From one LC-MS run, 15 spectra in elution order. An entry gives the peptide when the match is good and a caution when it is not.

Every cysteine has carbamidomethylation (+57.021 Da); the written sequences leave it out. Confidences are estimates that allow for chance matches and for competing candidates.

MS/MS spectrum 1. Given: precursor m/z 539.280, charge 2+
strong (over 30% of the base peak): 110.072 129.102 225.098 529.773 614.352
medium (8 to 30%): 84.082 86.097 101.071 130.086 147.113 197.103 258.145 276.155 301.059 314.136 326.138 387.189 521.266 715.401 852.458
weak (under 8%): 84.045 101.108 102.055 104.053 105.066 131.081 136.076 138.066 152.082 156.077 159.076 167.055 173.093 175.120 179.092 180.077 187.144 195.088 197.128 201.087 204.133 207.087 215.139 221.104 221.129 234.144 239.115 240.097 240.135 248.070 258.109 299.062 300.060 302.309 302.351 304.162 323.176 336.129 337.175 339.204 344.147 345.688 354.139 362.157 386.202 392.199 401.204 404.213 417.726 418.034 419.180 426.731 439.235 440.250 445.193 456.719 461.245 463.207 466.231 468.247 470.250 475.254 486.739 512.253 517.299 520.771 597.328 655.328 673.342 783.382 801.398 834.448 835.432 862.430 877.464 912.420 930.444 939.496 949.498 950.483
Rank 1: HSHTPLQEK at M+1
Confidence in the match: firm
Matched peaks:
* 147.113 = y1+
* 276.155 = y2+
* 404.213 = y3+
* 517.299 = y4+
* 614.352 = y5+
* 715.401 = y6+
* 852.458 = y7+
* 426.731 = y7++
* 939.496 = y8+
* 470.250 = y8++
* 225.098 = b2+
* 362.157 = b3+
* 463.207 = b4+
* 673.342 = b6+
* 337.175 = b6++
* 801.398 = b7+
* 401.204 = b7++
* 930.444 = b8+
* 129.102 = y1-H2O+
* 130.086 = y1-NH3+
* 258.145 = y2-H2O+
* 386.202 = y3-H2O+
* 387.189 = y3-NH3+
* 597.328 = y5-NH3+
* 834.448 = y7-H2O+
* 835.432 = y7-NH3+
* 417.726 = y7-H2O++
* 461.245 = y8-H2O++
* 207.087 = b2-H2O+
* 344.147 = b3-H2O+
* 445.193 = b4-H2O+
* 655.328 = b6-H2O+
* 392.199 = b7-H2O++
* 456.719 = b8-H2O++
* 197.103 = a2+
* 529.773 = prec-H2O++
* 221.104 = internal HT-H2O
* 239.115 = internal HT
* 240.097 = internal QE-H2O
* 258.109 = internal QE
* 339.204 = internal PLQ
* 440.250 = internal TPLQ
* 468.247 = internal PLQE
* 84.045 = E-H2O immonium
* 84.082 = K-NH3 immonium
* 86.097 = L/I immonium
* 101.071 = Q immonium
* 101.108 = K immonium
* 102.055 = E immonium
* 110.072 = H immonium

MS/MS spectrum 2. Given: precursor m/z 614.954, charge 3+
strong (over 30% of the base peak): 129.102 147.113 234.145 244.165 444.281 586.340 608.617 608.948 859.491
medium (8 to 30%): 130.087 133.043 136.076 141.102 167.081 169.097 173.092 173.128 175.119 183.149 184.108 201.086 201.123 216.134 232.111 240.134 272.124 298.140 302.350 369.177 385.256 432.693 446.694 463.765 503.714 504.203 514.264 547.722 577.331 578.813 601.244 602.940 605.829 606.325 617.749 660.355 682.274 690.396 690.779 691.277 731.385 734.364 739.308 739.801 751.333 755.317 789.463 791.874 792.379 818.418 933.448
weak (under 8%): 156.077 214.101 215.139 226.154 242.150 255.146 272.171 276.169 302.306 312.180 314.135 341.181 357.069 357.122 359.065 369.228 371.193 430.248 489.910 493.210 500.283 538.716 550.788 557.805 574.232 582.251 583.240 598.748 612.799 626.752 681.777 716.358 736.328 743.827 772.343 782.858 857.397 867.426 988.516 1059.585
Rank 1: QMDSRPGHDSASEPISK at M+1
Confidence in the match: good
Matched peaks:
* 147.113 = y1+
* 234.145 = y2+
* 444.281 = y4+
* 660.355 = y6+
* 731.385 = y7+
* 818.418 = y8+
* 933.448 = y9+
* 612.799 = y12++
* 734.364 = y14++
* 489.910 = y14+++
* 791.874 = y15++
* 857.397 = y16++
* 772.343 = b7+
* 129.102 = y1-H2O+
* 130.087 = y1-NH3+
* 216.134 = y2-H2O+
* 357.122 = b3-H2O+
* 601.244 = b5-NH3+
* 755.317 = b7-NH3+
* 446.694 = b8-NH3++
* 503.714 = b9-H2O++
* 504.203 = b9-NH3++
* 547.722 = b10-NH3++
* 583.240 = b11-NH3++
* 626.752 = b12-NH3++
* 690.779 = b13-H2O++
* 691.277 = b13-NH3++
* 739.308 = b14-H2O++
* 739.801 = b14-NH3++
* 232.111 = a2+
* 608.617 = prec-H2O+++
* 608.948 = prec-NH3+++
* 173.128 = internal IS-CO
* 201.123 = internal IS
* 314.135 = internal SEP
* 792.379 = y15++ isotope

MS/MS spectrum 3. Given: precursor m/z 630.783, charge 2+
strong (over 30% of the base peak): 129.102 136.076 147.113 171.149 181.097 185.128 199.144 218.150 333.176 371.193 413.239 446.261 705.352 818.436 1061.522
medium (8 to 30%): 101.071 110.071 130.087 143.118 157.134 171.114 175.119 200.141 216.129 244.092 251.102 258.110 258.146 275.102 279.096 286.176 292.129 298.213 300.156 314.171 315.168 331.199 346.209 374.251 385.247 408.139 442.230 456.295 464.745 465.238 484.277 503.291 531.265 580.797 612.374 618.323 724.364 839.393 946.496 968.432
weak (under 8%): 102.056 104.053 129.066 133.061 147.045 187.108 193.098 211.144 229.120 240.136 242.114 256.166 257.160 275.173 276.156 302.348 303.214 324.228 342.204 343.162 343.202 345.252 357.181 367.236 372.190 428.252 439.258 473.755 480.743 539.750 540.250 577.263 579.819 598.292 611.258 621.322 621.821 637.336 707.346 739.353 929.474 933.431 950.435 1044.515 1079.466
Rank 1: YQEDSGSFAQK at M+1
Confidence in the match: good
Matched peaks:
* 147.113 = y1+
* 275.173 = y2+
* 346.209 = y3+
* 637.336 = y6+
* 724.364 = y7+
* 839.393 = y8+
* 968.432 = y9+
* 292.129 = b2+
* 129.102 = y1-H2O+
* 130.087 = y1-NH3+
* 257.160 = y2-H2O+
* 258.146 = y2-NH3+
* 707.346 = y7-NH3+
* 950.435 = y9-H2O+
* 1079.466 = y10-NH3+
* 539.750 = y10-H2O++
* 275.102 = b2-NH3+
* 101.071 = Q immonium
* 102.056 = E immonium
* 136.076 = Y immonium
* 540.250 = y10-H2O++ isotope

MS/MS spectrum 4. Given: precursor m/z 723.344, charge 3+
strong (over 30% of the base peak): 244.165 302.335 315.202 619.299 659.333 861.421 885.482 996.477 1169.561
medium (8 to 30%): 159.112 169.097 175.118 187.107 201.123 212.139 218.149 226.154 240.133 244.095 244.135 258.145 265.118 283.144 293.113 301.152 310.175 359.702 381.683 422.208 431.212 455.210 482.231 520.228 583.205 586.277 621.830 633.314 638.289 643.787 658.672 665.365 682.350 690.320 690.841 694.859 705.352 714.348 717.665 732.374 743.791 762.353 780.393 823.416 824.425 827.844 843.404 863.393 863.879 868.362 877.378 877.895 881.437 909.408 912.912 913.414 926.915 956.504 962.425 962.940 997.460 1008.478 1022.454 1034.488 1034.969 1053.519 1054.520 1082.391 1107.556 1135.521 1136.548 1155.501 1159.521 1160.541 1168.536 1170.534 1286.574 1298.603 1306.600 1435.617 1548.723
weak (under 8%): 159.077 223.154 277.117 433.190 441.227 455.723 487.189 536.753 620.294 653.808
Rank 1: VSASHHIEFYDTDNHVAPK at M+1
Confidence in the match: firm
Matched peaks:
* 244.165 = y2+
* 315.202 = y3+
* 665.365 = y6+
* 780.393 = y7+
* 881.437 = y8+
* 441.227 = y8++
* 996.477 = y9+
* 1159.521 = y10+
* 1306.600 = y11+
* 653.808 = y11++
* 1548.723 = y13+
* 843.404 = y14++
* 1034.488 = y18++
* 187.107 = b2+
* 258.145 = b3+
* 482.231 = b5+
* 619.299 = b6+
* 732.374 = b7+
* 861.421 = b8+
* 431.212 = b8++
* 1008.478 = b9+
* 586.277 = b10++
* 1286.574 = b11+
* 643.787 = b11++
* 877.378 = b15++
* 926.915 = b16++
* 962.425 = b17++
* 226.154 = y2-H2O+
* 169.097 = b2-H2O+
* 240.133 = b3-H2O+
* 422.208 = b8-H2O++
* 868.362 = b15-H2O++
* 159.112 = a2+
* 433.190 = internal ASHH

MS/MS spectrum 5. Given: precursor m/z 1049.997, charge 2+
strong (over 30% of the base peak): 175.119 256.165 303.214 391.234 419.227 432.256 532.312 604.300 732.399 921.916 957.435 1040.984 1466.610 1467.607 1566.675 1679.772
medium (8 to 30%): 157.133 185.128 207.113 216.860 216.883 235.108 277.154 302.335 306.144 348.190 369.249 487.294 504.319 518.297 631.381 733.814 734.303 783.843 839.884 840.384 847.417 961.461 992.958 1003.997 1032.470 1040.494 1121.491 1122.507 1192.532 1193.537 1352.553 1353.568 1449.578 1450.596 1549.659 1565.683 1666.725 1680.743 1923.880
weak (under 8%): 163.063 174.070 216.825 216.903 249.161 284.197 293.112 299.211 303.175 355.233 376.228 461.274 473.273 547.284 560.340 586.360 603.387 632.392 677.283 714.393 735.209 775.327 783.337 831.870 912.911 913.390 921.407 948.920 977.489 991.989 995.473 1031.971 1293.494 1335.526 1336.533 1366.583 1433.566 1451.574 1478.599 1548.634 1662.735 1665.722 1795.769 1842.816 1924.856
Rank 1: LAAYLVNCACNDKGDEKR at M+2
Confidence in the match: good
Runners-up: LAAYLVN[Deamidated]CACNDKGDEKR at M+1 (speculative)
Matched peaks (best match):
* 175.119 = y1+
* 303.214 = y2+
* 432.256 = y3+
* 547.284 = y4+
* 604.300 = y5+
* 732.399 = y6+
* 847.417 = y7+
* 961.461 = y8+
* 1121.491 = y9+
* 1192.532 = y10+
* 1352.553 = y11+
* 1466.610 = y12+
* 733.814 = y12++
* 1565.683 = y13+
* 783.337 = y13++
* 839.884 = y14++
* 921.407 = y15++
* 185.128 = b2+
* 256.165 = b3+
* 419.227 = b4+
* 532.312 = b5+
* 631.381 = b6+
* 1665.722 = b15+
* 714.393 = y6-H2O+
* 1335.526 = y11-NH3+
* 1449.578 = y12-NH3+
* 1548.634 = y13-NH3+
* 912.911 = y15-NH3++
* 157.133 = a2+
* 391.234 = a4+
* 504.319 = a5+
* 603.387 = a6+
* 1040.494 = prec-NH3++
* 207.113 = internal AY-CO
* 235.108 = internal AY
* 249.161 = internal YL-CO
* 277.154 = internal YL
* 306.144 = internal AAY
* 348.190 = internal AYL
* 783.843 = y13++ isotope
* 840.384 = y14++ isotope
* 921.916 = y15++ isotope
* 1193.537 = y10+ isotope
* 1336.533 = y11-NH3+ isotope
* 1467.607 = y12+ isotope
* 1566.675 = y13+ isotope
* 1666.725 = b15+ isotope

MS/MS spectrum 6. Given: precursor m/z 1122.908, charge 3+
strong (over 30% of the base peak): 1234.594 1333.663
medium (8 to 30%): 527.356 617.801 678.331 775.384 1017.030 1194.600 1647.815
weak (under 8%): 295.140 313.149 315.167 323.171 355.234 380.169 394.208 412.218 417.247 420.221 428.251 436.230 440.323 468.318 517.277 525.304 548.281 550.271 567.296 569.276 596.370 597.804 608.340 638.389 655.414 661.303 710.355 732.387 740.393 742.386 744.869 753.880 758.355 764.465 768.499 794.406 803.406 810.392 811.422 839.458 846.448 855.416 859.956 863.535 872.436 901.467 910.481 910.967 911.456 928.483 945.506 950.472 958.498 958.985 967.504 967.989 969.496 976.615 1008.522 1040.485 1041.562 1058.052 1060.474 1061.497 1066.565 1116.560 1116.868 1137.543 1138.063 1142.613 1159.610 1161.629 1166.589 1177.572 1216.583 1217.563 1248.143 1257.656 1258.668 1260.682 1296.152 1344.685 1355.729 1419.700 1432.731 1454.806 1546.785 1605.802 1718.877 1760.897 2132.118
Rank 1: NALHNQPPPPQPQSVITNVVPPETTYELER at M+1
Confidence in the match: firm
Matched peaks:
* 417.247 = y3+
* 810.392 = y6+
* 911.456 = y7+
* 1040.485 = y8+
* 1137.543 = y9+
* 569.276 = y9++
* 1234.594 = y10+
* 617.801 = y10++
* 1333.663 = y11+
* 1432.731 = y12+
* 1546.785 = y13+
* 1647.815 = y14+
* 1760.897 = y15+
* 1296.152 = y23++
* 1344.685 = y24++
* 436.230 = b4+
* 550.271 = b5+
* 678.331 = b6+
* 775.384 = b7+
* 872.436 = b8+
* 969.496 = b9+
* 1194.600 = b11+
* 597.804 = b11++
* 1419.700 = b13+
* 710.355 = b13++
* 753.880 = b14++
* 1605.802 = b15+
* 803.406 = b15++
* 1718.877 = b16+
* 859.956 = b16++
* 910.481 = b17++
* 967.504 = b18++
* 1017.030 = b19++
* 2132.118 = b20+
* 1066.565 = b20++
* 1216.583 = y10-H2O+
* 1217.563 = y10-NH3+
* 661.303 = b6-NH3+
* 758.355 = b7-NH3+
* 855.416 = b8-NH3+
* 1177.572 = b11-NH3+
* 744.869 = b14-H2O++
* 794.406 = b15-H2O++
* 901.467 = b17-H2O++
* 958.498 = b18-H2O++
* 958.985 = b18-NH3++
* 1008.522 = b19-NH3++
* 1058.052 = b20-NH3++
* 1116.560 = prec-H2O+++
* 295.140 = internal PQS-H2O
* 313.149 = internal PQS
* 315.167 = internal QSV
* 323.171 = internal QPP
* 380.169 = internal HNQ
* 412.218 = internal PQSV
* 420.221 = internal QPPP
* 428.251 = internal QSVI
* 517.277 = internal PPPPQ
* 525.304 = internal PQSVI
* 548.281 = internal PPQPQ

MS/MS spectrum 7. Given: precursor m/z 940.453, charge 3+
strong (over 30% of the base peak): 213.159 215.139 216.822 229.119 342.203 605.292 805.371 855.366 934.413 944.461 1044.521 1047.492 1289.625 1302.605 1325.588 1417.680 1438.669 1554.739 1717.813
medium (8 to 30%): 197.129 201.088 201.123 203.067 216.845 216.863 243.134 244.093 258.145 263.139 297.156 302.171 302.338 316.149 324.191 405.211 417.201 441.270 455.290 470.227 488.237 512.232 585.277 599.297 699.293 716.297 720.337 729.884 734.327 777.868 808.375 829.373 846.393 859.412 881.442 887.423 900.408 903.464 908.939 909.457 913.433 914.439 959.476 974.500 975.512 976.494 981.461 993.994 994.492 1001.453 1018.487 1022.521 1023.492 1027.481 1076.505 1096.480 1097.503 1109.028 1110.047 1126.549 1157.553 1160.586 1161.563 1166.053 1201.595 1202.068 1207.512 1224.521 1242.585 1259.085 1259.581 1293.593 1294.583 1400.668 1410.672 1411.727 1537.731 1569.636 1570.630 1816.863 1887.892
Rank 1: TLSDANETVAVYHQEIIEAEAETER at M+1
Confidence in the match: firm
Matched peaks:
* 405.211 = y3+
* 605.292 = y5+
* 734.327 = y6+
* 805.371 = y7+
* 934.413 = y8+
* 1047.492 = y9+
* 1160.586 = y10+
* 1289.625 = y11+
* 1417.680 = y12+
* 1554.739 = y13+
* 777.868 = y13++
* 1717.813 = y14+
* 859.412 = y14++
* 1816.863 = y15+
* 908.939 = y15++
* 1887.892 = y16+
* 944.461 = y16++
* 993.994 = y17++
* 1044.521 = y18++
* 1109.028 = y19++
* 1166.053 = y20++
* 1201.595 = y21++
* 1259.085 = y22++
* 1302.605 = y23++
* 215.139 = b2+
* 302.171 = b3+
* 417.201 = b4+
* 488.237 = b5+
* 1400.668 = y12-NH3+
* 1537.731 = y13-NH3+
* 900.408 = y15-NH3++
* 1157.553 = y20-NH3++
* 1293.593 = y23-H2O++
* 197.129 = b2-H2O+
* 470.227 = b5-H2O+
* 913.433 = b9-H2O+
* 201.088 = internal EA
* 201.123 = internal LS
* 203.067 = internal SD
* 243.134 = internal EI
* 244.093 = internal NE
* 263.139 = internal VY
* 316.149 = internal LSD
* 914.439 = b9-H2O+ isotope
* 994.492 = y17++ isotope
* 1259.581 = y22++ isotope

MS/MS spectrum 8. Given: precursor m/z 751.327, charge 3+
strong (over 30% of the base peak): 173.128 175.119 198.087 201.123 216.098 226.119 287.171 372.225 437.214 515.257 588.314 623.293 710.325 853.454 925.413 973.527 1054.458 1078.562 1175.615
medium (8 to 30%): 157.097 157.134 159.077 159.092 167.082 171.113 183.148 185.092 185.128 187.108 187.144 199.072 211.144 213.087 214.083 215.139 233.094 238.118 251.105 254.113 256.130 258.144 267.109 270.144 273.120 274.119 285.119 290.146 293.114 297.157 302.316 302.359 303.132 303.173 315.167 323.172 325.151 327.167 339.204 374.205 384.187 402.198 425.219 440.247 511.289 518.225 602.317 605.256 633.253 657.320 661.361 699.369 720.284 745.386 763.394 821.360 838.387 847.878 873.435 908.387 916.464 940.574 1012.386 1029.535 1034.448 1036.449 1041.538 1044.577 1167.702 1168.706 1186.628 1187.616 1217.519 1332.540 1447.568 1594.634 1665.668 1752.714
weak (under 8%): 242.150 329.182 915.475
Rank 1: GSAVSPSAFDDYESQSWFDR at M+1
Confidence in the match: firm
Matched peaks:
* 175.119 = y1+
* 290.146 = y2+
* 437.214 = y3+
* 623.293 = y4+
* 710.325 = y5+
* 838.387 = y6+
* 925.413 = y7+
* 1054.458 = y8+
* 1217.519 = y9+
* 1332.540 = y10+
* 1447.568 = y11+
* 1594.634 = y12+
* 1665.668 = y13+
* 1752.714 = y14+
* 216.098 = b3+
* 315.167 = b4+
* 402.198 = b5+
* 657.320 = b8+
* 1034.448 = b11+
* 273.120 = y2-NH3+
* 821.360 = y6-NH3+
* 908.387 = y7-NH3+
* 1036.449 = y8-H2O+
* 198.087 = b3-H2O+
* 297.157 = b4-H2O+
* 384.187 = b5-H2O+
* 287.171 = a4+
* 374.205 = a5+
* 238.118 = internal PSA-H2O
* 256.130 = internal PSA
* 258.144 = internal SAV
* 285.119 = internal SQS-H2O
* 303.132 = internal SQS
* 518.225 = internal PSAFD
* 633.253 = internal PSAFDD
* 159.092 = W immonium

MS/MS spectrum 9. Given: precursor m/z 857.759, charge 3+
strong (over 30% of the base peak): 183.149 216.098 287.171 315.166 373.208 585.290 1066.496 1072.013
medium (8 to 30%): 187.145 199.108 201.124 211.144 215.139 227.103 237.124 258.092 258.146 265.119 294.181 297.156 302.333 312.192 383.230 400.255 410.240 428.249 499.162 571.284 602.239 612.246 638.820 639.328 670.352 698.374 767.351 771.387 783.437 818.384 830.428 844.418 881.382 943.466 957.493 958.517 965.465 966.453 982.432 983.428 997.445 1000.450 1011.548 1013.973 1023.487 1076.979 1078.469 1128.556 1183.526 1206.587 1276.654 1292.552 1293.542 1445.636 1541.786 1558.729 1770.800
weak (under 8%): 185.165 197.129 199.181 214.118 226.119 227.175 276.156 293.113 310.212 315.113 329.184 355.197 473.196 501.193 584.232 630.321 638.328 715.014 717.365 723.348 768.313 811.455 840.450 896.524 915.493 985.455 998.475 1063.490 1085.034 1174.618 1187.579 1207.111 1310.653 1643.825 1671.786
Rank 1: TGGVIPCGWTPEKNDFIIPDPEK at M+1
Confidence in the match: firm
Matched peaks:
* 276.156 = y2+
* 373.208 = y3+
* 585.290 = y5+
* 698.374 = y6+
* 811.455 = y7+
* 958.517 = y8+
* 1187.579 = y10+
* 1541.786 = y13+
* 771.387 = y13++
* 943.466 = y16++
* 1023.487 = y17++
* 1072.013 = y18++
* 1128.556 = y19++
* 1206.587 = y21++
* 216.098 = b3+
* 315.166 = b4+
* 428.249 = b5+
* 258.146 = y2-H2O+
* 355.197 = y3-H2O+
* 1063.490 = y18-NH3++
* 297.156 = b4-H2O+
* 410.240 = b5-H2O+
* 287.171 = a4+
* 400.255 = a5+
* 214.118 = internal GGV
* 310.212 = internal VIP
* 315.113 = internal PCG
* 501.193 = internal PCGW
* 602.239 = internal PCGWT

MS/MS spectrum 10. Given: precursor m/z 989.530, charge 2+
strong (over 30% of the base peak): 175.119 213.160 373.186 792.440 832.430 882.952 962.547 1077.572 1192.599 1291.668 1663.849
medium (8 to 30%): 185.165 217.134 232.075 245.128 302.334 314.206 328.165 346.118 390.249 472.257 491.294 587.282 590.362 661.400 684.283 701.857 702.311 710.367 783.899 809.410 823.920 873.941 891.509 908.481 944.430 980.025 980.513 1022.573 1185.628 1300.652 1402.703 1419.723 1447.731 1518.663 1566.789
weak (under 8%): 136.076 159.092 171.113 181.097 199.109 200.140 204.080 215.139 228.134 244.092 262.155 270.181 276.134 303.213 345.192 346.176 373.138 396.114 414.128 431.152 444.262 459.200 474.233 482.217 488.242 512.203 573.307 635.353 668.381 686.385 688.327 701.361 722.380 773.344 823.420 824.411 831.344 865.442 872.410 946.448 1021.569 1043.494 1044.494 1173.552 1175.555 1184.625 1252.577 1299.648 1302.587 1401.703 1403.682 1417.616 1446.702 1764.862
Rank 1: VLTPFQVDDAVMAVTSKR at M+1
Confidence in the match: firm
Matched peaks:
* 175.119 = y1+
* 303.213 = y2+
* 390.249 = y3+
* 491.294 = y4+
* 590.362 = y5+
* 661.400 = y6+
* 792.440 = y7+
* 891.509 = y8+
* 962.547 = y9+
* 1077.572 = y10+
* 1192.599 = y11+
* 1291.668 = y12+
* 1419.723 = y13+
* 710.367 = y13++
* 1566.789 = y14+
* 783.899 = y14++
* 1663.849 = y15+
* 832.430 = y15++
* 882.952 = y16++
* 213.160 = b2+
* 314.206 = b3+
* 686.385 = b6+
* 1401.703 = y13-H2O+
* 1402.703 = y13-NH3+
* 701.361 = y13-H2O++
* 701.857 = y13-NH3++
* 823.420 = y15-H2O++
* 823.920 = y15-NH3++
* 873.941 = y16-H2O++
* 668.381 = b6-H2O+
* 185.165 = a2+
* 980.025 = prec-H2O++
* 980.513 = prec-NH3++
* 171.113 = internal AV
* 181.097 = internal TP-H2O
* 199.109 = internal TP
* 200.140 = internal QV-CO
* 215.139 = internal LT
* 217.134 = internal PF-CO
* 228.134 = internal QV
* 245.128 = internal PF
* 276.134 = internal FQ
* 328.165 = internal TPF-H2O
* 346.176 = internal TPF
* 373.186 = internal PFQ
* 472.257 = internal PFQV
* 474.233 = internal TPFQ
* 587.282 = internal PFQVD
* 702.311 = internal PFQVDD

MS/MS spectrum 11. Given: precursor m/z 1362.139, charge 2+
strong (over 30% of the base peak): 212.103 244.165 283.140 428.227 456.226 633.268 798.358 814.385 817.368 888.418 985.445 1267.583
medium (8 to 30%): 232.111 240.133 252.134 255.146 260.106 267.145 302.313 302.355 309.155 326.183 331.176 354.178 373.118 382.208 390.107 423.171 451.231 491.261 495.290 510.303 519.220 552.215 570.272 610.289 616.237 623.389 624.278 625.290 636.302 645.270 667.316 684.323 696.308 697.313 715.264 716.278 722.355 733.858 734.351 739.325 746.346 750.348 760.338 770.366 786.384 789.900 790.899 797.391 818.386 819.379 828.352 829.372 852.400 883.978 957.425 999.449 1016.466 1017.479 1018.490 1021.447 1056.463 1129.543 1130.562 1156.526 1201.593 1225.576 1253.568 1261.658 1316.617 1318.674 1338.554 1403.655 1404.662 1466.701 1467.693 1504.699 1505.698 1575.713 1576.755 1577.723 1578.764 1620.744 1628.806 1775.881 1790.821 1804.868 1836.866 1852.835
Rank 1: WPDCIFQFEDFSNDTAFTLLKK at M+1
Confidence in the match: speculative
Runners-up: WPDCIFQ[Deamidated]FEDFSNDTAFTLLKK (speculative)
Matched peaks (best match):
* 1628.806 = y14+
* 1775.881 = y15+
* 1338.554 = b10+
* 1017.479 = y17-NH3++

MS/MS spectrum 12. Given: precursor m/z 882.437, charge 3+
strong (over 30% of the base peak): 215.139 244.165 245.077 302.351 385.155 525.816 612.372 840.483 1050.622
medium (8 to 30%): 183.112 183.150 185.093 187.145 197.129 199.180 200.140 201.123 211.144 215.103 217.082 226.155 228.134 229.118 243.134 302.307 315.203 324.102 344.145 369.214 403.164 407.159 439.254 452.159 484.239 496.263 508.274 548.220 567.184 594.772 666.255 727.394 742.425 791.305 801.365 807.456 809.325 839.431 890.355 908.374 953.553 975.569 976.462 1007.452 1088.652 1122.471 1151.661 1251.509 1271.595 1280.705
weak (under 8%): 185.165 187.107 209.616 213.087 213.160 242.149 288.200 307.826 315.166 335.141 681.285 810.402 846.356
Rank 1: EICYQDVVDELETPLLDPSLAPK at M+1
Confidence in the match: firm
Matched peaks:
* 244.165 = y2+
* 315.203 = y3+
* 612.372 = y6+
* 727.394 = y7+
* 840.483 = y8+
* 953.553 = y9+
* 1050.622 = y10+
* 525.816 = y10++
* 1151.661 = y11+
* 1280.705 = y12+
* 243.134 = b2+
* 403.164 = b3+
* 809.325 = b6+
* 908.374 = b7+
* 1007.452 = b8+
* 1122.471 = b9+
* 1251.509 = b10+
* 226.155 = y2-H2O+
* 385.155 = b3-H2O+
* 548.220 = b4-H2O+
* 791.305 = b6-H2O+
* 890.355 = b7-H2O+
* 215.139 = a2+
* 183.112 = internal SL-H2O
* 183.150 = internal PL-CO
* 185.093 = internal PS
* 187.107 = internal DV-CO
* 201.123 = internal SL
* 211.144 = internal PL
* 213.087 = internal DP
* 215.103 = internal DV
* 217.082 = internal DE-CO
* 229.118 = internal LD
* 245.077 = internal DE
* 324.102 = internal CY
* 344.145 = internal VDE
* 369.214 = internal PSLA
* 439.254 = internal PLLD
* 452.159 = internal CYQ
* 567.184 = internal CYQD

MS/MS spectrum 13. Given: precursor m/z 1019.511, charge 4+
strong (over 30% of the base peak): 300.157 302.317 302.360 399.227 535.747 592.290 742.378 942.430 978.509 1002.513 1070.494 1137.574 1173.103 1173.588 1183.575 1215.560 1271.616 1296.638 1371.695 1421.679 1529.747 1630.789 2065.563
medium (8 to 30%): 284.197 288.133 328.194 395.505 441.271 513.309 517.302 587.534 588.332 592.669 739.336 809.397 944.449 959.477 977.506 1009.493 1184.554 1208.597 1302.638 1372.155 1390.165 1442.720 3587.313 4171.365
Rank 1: SSRPDGNIDQLISSSTAASGITTALTSATHMSVEVAEQLK at M+1
Confidence in the match: good
Matched peaks:
* 517.302 = y4+
* 588.332 = y5+
* 1371.695 = y12+
* 1442.720 = y13+
* 1529.747 = y14+
* 1630.789 = y15+
* 1137.574 = y22++
* 1173.103 = y23++
* 1302.638 = y26++
* 942.430 = b9+
* 1070.494 = b10+
* 535.747 = b10++
* 1183.575 = b11+
* 592.290 = b11++
* 1296.638 = b12+
* 944.449 = b19++
* 809.397 = b8-H2O+
* 300.157 = internal EVA

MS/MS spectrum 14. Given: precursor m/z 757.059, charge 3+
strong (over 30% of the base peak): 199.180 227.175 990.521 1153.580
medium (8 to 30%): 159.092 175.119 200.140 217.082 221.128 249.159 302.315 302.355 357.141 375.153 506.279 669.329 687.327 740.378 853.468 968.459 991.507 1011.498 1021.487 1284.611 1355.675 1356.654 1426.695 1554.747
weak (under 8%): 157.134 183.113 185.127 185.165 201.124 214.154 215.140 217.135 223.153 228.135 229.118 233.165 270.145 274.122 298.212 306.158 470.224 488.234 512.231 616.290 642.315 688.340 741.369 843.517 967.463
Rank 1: ILASDTLQAAMYHIAYSIMR at M+1
Confidence in the match: firm
Matched peaks:
* 175.119 = y1+
* 306.158 = y2+
* 506.279 = y4+
* 669.329 = y5+
* 740.378 = y6+
* 853.468 = y7+
* 990.521 = y8+
* 1153.580 = y9+
* 1284.611 = y10+
* 1355.675 = y11+
* 1426.695 = y12+
* 1554.747 = y13+
* 1021.487 = y18++
* 227.175 = b2+
* 298.212 = b3+
* 199.180 = a2+
* 157.134 = internal LA-CO
* 183.113 = internal SI-H2O
* 185.127 = internal LA
* 201.124 = internal SI
* 215.140 = internal TL
* 217.082 = internal DT
* 274.122 = internal AAM
* 375.153 = internal ASDT

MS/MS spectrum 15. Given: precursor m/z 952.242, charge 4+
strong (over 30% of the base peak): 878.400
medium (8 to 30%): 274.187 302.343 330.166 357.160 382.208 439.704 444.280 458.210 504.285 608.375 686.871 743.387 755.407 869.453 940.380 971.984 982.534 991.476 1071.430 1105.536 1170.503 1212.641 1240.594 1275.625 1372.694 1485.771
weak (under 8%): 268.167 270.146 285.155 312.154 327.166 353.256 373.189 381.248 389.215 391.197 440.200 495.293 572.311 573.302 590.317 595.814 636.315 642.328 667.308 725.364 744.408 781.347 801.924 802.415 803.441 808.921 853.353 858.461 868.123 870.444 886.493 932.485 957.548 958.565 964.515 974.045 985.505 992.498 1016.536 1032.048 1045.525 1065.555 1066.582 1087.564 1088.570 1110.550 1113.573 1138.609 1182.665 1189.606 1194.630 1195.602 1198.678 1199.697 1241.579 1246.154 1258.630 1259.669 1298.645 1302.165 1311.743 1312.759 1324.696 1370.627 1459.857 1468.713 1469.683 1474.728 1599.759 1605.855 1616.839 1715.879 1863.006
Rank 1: DKFIPPVYNAINIMVFPATGMPIGINIPNYDDVR at M+1
Confidence in the match: firm
Matched peaks:
* 274.187 = y2+
* 389.215 = y3+
* 667.308 = y5+
* 781.347 = y6+
* 878.400 = y7+
* 439.704 = y7++
* 991.476 = y8+
* 1105.536 = y9+
* 1275.625 = y11+
* 1485.771 = y13+
* 743.387 = y13++
* 971.984 = y18++
* 1045.525 = y19++
* 391.197 = b3+
* 504.285 = b4+
* 573.302 = b10++
* 686.871 = b12++
* 1616.839 = b14+
* 808.921 = b14++
* 858.461 = b15++
* 1863.006 = b16+
* 1066.582 = b19++
* 1258.630 = y11-NH3+
* 1599.759 = y14-NH3+
* 373.189 = b3-H2O+
* 268.167 = internal PIG
* 270.146 = internal PAT
* 285.155 = internal GIN
* 327.166 = internal PATG
* 381.248 = internal PIGI
* 458.210 = internal PATGM
* 495.293 = internal PIGIN
* 608.375 = internal PIGINI
* 642.328 = internal PPVYNA

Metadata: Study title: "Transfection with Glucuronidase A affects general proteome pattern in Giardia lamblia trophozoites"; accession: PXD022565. The sample was obtained from Giardia duodenalis assemblage B. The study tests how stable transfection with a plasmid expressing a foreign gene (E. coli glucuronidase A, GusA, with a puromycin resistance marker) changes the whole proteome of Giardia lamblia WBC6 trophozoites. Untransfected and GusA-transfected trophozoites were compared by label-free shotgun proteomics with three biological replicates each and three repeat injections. The sample: strain: WBC6; material: trophozoites; genotype: wild type (untransfected); medium: modified TYI-S-33. Digestion enzyme: trypsin. Instrument: Q Exactive HF; fragmentation: HCD.